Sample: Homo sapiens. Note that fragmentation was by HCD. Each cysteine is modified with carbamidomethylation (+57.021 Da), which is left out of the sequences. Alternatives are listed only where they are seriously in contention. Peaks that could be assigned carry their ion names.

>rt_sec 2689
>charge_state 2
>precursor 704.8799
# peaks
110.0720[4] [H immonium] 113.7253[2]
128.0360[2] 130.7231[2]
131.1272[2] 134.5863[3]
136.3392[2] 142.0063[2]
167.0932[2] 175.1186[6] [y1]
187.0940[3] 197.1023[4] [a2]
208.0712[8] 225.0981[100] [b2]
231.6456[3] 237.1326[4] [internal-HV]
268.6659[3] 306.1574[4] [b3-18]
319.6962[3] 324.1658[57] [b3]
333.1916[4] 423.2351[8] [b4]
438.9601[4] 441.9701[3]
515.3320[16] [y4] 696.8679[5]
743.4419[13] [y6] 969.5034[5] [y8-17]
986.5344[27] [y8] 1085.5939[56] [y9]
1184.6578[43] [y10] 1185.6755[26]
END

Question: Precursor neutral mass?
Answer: 1407.745 Da [(m/z − 1.00728) × 2].

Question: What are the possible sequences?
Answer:
- SHVVNEIDNILR [very high]

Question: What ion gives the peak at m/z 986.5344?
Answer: Ion y8 is the peak at m/z 986.5344: the last 8 residues (NEIDNILR), charge 1+.

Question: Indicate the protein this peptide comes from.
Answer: Voltage-gated potassium channel subunit beta-1 (KCNAB1, Q14722), residues 397 to 408.

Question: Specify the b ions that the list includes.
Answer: b2, b3 and b4.

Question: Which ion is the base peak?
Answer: The peak at m/z 225.0981 belongs to b2, i.e. the first 2 residues (SH), charge 1+.